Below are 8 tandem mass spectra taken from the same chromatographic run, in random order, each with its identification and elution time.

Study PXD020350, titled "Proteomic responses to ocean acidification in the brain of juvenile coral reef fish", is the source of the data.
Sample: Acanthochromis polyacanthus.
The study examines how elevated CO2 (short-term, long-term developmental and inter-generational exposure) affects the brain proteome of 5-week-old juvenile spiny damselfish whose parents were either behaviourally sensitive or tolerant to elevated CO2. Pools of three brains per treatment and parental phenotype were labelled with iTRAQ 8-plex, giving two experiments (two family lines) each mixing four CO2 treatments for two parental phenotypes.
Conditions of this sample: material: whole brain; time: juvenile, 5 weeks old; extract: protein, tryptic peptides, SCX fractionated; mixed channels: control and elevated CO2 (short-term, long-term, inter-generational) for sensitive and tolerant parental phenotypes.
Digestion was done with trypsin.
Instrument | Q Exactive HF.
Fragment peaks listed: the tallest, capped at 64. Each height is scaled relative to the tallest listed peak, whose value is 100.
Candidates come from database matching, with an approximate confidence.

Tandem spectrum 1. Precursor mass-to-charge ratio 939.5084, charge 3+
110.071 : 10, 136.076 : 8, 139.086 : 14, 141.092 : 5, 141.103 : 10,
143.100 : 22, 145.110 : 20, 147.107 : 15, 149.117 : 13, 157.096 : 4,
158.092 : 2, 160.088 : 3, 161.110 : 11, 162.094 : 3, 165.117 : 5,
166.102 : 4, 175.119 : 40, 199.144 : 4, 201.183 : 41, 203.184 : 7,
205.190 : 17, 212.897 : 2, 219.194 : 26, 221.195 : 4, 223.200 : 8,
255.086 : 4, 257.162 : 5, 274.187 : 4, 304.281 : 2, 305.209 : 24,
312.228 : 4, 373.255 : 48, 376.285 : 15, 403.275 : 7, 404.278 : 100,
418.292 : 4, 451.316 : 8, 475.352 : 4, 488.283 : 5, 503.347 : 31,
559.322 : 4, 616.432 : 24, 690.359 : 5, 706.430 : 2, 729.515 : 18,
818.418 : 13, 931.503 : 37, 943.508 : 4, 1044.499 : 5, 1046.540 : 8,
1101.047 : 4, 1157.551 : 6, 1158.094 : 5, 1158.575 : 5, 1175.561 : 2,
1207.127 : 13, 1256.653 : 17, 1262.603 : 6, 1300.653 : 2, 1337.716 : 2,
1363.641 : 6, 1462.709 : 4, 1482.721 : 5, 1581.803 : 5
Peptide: (itraq8)-VVILPDRQEVTSEDLGAMADVVR (0.99)
Fragment ions:
y1-NH3: 158.092
y1: 175.119
VV internal: 199.144
y2-NH3: 257.162
y2: 274.187
cleaved tag: 305.209
y3: 373.255
a1: 376.285
b1: 404.278
a2: 475.352
y4: 488.283
b2: 503.347
y5: 559.322
b3: 616.432
y6: 690.359
b4: 729.515
y8: 818.418
y9: 931.503
b14^2+: 943.508
y19^2+: 1044.499
y10: 1046.540
y20^2+: 1101.047
y11-H2O: 1157.551
y11: 1175.561
y22^2+: 1207.127
y12: 1262.603
y13: 1363.641
y14: 1462.709
RT (min): 34.1

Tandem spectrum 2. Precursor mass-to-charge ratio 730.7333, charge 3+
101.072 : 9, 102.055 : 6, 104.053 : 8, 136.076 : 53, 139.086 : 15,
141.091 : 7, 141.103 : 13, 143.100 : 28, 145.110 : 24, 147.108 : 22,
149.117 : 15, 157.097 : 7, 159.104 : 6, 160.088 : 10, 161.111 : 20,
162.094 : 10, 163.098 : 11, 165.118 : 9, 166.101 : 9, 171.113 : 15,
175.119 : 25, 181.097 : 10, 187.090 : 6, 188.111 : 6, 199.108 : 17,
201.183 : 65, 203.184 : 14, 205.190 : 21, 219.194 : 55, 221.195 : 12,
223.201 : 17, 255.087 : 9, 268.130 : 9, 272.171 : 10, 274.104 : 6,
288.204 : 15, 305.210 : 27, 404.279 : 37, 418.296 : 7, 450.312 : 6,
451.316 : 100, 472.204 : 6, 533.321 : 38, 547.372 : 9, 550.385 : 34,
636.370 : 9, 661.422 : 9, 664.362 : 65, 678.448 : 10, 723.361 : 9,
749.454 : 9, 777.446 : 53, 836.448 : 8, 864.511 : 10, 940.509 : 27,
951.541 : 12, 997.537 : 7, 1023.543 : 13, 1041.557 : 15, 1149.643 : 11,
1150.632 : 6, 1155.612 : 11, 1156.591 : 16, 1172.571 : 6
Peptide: (itraq8)-VEMIYTPTSGEQVK(itraq8) (0.99)
Fragment ions:
immonium Q: 101.072
immonium E: 102.055
immonium M: 104.053
immonium Y: 136.076
TP-CO internal: 171.113
TP-H2O internal: 181.097
TP internal: 199.108
SGE internal: 274.104
cleaved tag: 305.210
b1: 404.279
y1: 451.316
PTSGE internal: 472.204
b2: 533.321
y2: 550.385
a3: 636.370
y3-NH3: 661.422
b3: 664.362
y3: 678.448
a4: 749.454
b4: 777.446
y5: 864.511
b5: 940.509
y6: 951.541
b6-H2O: 1023.543
b6: 1041.557
y8: 1149.643
RT (min): 26.7

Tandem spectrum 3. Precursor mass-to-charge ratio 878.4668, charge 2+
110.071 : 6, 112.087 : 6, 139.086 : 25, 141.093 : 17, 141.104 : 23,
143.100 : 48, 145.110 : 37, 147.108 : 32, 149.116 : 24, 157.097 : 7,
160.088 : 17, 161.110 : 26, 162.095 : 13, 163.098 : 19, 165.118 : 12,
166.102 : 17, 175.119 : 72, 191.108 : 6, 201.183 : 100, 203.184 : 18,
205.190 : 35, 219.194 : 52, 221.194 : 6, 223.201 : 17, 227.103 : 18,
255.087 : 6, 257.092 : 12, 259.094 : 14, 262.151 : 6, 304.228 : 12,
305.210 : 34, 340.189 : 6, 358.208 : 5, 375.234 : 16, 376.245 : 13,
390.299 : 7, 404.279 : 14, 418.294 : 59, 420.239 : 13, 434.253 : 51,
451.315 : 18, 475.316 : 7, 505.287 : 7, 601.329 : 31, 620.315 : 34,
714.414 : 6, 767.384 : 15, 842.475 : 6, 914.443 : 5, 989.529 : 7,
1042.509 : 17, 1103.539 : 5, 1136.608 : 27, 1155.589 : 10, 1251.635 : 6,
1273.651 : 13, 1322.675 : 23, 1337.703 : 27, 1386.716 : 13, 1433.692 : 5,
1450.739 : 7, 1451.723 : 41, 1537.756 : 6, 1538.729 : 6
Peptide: (itraq8)-EADFFQLPELSR (0.99)
Fragment ions:
immonium R-NH3: 112.087
y1: 175.119
y2: 262.151
cleaved tag: 305.210
y3-NH3: 358.208
y3: 375.234
b1: 434.253
b2: 505.287
y5: 601.329
b3: 620.315
y6: 714.414
b4: 767.384
y7: 842.475
b5: 914.443
y8: 989.529
b6: 1042.509
y9: 1136.608
b7: 1155.589
y10: 1251.635
y11: 1322.675
RT (min): 35.9

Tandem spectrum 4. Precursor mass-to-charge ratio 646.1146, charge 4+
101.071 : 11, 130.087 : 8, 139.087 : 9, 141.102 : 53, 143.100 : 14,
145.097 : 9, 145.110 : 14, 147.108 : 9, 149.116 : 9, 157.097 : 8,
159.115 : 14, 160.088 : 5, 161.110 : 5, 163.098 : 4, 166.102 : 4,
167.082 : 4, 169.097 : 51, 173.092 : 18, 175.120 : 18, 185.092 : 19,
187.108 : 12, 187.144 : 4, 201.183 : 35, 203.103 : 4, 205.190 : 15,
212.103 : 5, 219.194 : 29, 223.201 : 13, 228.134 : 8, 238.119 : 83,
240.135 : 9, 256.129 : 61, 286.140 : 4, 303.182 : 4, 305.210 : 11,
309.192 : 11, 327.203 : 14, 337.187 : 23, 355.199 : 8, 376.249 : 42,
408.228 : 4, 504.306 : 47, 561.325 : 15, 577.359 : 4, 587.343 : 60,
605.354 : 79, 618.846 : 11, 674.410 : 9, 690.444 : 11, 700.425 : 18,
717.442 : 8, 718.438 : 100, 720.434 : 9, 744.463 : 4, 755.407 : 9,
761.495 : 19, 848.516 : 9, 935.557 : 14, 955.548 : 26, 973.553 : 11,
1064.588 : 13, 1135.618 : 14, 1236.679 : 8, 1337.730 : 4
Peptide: (itraq8)-AQTLPASVATTTAESSPGK(itraq8)R (0.99)
Fragment ions:
immonium Q: 101.071
PA-CO internal: 141.102
AT-CO internal: 145.097
SP-CO internal: 157.097
SP-H2O internal: 167.082
PA internal: 169.097
AT internal: 173.092
y1: 175.120
SP internal: 185.092
SV internal: 187.108
TT internal: 203.103
PAS-H2O internal: 238.119
PAS internal: 256.129
cleaved tag: 305.210
PASV internal: 355.199
b1: 376.249
b2: 504.306
a3: 577.359
b3-H2O: 587.343
b3: 605.354
y9^2+: 618.846
SPGK(itraq8) internal: 674.410
a4: 690.444
b4-H2O: 700.425
b4: 718.438
y4-NH3: 744.463
y12^2+: 755.407
y4: 761.495
y5: 848.516
y6: 935.557
b7-H2O: 955.548
b7: 973.553
y7: 1064.588
y8: 1135.618
y9: 1236.679
y10: 1337.730
RT (min): 18.9

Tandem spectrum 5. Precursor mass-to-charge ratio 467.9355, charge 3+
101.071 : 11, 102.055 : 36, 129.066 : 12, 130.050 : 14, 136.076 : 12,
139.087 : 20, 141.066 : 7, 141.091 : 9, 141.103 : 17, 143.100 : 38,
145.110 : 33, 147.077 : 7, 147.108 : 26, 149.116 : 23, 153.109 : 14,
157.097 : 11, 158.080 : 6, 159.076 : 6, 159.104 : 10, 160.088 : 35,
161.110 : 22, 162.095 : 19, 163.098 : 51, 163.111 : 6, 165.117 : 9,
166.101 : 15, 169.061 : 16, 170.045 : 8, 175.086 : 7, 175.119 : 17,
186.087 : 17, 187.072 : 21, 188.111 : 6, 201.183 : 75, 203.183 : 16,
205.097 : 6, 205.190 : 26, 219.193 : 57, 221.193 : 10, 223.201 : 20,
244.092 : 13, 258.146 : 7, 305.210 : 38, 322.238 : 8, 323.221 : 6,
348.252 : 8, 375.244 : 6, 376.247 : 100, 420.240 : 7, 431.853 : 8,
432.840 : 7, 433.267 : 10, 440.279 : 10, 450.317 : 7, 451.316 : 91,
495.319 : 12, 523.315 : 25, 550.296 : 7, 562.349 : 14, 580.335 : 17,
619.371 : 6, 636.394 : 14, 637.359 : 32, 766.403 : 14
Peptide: (itraq8)-AFGGEGQK(itraq8) (0.99)
Fragment ions:
immonium Q: 101.071
immonium E: 102.055
GGE internal: 244.092
cleaved tag: 305.210
a1: 348.252
b1: 376.247
y1: 451.316
a2: 495.319
b2: 523.315
y2-NH3: 562.349
b3: 580.335
y3-NH3: 619.371
y3: 636.394
b4: 637.359
b5: 766.403
RT (min): 13.3

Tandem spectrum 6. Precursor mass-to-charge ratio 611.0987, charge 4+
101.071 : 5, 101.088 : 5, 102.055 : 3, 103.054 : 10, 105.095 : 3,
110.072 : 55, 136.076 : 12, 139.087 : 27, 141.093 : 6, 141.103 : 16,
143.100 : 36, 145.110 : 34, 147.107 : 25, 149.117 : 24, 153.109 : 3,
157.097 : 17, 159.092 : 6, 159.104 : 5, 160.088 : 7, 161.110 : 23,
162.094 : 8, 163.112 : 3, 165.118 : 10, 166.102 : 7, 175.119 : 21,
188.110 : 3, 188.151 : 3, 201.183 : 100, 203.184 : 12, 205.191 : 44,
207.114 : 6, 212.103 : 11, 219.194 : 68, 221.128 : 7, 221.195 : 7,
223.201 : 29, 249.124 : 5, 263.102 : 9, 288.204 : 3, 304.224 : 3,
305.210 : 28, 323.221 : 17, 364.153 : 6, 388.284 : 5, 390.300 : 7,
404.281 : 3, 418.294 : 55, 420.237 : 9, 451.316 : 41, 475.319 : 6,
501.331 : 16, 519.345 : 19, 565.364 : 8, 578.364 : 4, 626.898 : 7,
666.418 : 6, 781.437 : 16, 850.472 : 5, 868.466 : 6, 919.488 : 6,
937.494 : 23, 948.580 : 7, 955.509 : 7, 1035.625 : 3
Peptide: (itraq8)-LTFDSSFSPNTGK(itraq8)K(itraq8) (0.99)
Fragment ions:
cleaved tag: 305.210
a1: 390.300
b1: 418.294
y1: 451.316
b2-H2O: 501.331
b2: 519.345
y5^2+: 578.364
y6^2+: 626.898
b3: 666.418
b4: 781.437
b5-H2O: 850.472
b5: 868.466
b6-H2O: 937.494
b6: 955.509
RT (min): 22.7

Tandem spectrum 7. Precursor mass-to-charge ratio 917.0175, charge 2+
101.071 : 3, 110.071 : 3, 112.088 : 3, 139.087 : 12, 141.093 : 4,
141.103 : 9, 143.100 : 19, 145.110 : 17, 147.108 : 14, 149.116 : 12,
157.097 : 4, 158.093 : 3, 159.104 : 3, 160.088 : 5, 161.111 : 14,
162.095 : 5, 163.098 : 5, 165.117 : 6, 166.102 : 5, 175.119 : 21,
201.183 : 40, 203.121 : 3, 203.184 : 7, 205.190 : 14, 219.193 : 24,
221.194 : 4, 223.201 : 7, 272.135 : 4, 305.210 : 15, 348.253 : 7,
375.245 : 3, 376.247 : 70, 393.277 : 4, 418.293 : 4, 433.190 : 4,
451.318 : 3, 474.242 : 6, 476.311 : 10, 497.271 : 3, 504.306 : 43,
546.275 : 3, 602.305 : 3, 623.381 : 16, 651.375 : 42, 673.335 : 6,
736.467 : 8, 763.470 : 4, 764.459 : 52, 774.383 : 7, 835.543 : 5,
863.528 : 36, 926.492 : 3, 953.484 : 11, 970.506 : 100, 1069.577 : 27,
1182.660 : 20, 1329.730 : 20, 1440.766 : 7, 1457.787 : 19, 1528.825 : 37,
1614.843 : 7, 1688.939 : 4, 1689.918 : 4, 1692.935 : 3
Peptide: (itraq8)-AQFLVPVTAQGQNR (0.99)
Fragment ions:
immonium Q: 101.071
immonium R-NH3: 112.088
y1-NH3: 158.093
y1: 175.119
y2-NH3: 272.135
cleaved tag: 305.210
a1: 348.253
b1: 376.247
y4: 474.242
a2: 476.311
PVTAQ internal: 497.271
b2: 504.306
y5: 602.305
a3: 623.381
b3: 651.375
y6: 673.335
a4: 736.467
b4: 764.459
y7: 774.383
b5: 863.528
y9-NH3: 953.484
y9: 970.506
y10: 1069.577
y11: 1182.660
y12: 1329.730
y13-NH3: 1440.766
y13: 1457.787
RT (min): 26.6

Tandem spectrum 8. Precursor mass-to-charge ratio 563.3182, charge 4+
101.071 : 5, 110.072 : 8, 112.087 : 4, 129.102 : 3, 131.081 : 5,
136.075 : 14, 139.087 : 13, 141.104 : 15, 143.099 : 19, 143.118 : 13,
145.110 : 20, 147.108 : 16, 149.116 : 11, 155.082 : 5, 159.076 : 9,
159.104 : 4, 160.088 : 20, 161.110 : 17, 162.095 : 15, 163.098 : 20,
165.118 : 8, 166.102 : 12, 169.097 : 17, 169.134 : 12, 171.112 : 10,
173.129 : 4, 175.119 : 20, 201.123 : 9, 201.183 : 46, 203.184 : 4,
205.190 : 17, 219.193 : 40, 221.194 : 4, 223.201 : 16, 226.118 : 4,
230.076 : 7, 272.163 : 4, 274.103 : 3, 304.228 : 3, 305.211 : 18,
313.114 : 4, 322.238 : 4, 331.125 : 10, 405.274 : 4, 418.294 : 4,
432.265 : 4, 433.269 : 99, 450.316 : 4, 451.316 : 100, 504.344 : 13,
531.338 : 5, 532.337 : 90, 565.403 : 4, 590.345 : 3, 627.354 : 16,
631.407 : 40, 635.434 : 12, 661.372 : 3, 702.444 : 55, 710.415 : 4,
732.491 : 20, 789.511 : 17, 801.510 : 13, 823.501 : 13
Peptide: (itraq8)-QVVAVTGDGTNDGPALK(itraq8) (0.99)
Fragment ions:
immonium Q: 101.071
TG-CO internal: 131.081
VA-CO internal: 143.118
GP internal: 155.082
TG internal: 159.076
PA internal: 169.097
VA internal: 171.112
VT-CO internal: 173.129
VT internal: 201.123
GPA internal: 226.118
ND internal: 230.076
TGD internal: 274.103
cleaved tag: 305.211
TND-H2O internal: 313.114
TND internal: 331.125
a1: 405.274
b1: 433.269
y1: 451.316
a2: 504.344
b2: 532.337
b3: 631.407
y3: 635.434
b4: 702.444
y4: 732.491
y5: 789.511
b5: 801.510
RT (min): 22.6